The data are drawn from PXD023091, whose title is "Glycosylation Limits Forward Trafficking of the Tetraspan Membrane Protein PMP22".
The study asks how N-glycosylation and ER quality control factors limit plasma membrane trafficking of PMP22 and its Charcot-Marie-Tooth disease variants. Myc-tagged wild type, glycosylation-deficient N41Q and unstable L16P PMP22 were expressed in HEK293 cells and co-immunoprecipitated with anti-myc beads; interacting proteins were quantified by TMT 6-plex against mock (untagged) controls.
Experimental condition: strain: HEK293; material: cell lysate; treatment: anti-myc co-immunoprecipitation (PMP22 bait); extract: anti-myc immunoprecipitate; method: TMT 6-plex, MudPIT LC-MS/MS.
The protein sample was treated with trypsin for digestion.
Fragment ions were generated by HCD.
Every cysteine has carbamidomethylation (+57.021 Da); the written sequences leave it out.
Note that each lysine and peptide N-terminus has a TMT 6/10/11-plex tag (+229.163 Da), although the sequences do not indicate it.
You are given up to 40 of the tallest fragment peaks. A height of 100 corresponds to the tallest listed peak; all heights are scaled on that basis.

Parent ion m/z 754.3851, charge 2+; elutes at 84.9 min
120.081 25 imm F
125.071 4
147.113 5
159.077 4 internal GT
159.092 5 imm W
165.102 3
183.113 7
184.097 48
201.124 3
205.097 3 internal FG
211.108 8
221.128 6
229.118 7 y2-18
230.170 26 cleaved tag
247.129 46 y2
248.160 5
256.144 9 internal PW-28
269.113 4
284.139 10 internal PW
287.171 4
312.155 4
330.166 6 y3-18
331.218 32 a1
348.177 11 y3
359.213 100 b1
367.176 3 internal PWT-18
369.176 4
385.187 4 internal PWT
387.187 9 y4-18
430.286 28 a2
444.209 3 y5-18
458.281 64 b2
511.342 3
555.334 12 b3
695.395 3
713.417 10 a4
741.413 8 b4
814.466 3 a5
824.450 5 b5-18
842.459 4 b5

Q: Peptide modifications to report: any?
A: The answer is no.

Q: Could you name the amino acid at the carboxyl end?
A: Leucine or isoleucine, symbol L/I.

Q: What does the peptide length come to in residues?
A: 12 residues.

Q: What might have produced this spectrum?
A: {"EVPWTFGGGTDL": "confident, 99%"}

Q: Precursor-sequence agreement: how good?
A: The theoretical value, m/z 754.3852, yields a relative error of -0.1 ppm.

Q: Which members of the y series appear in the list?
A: y2 and y3.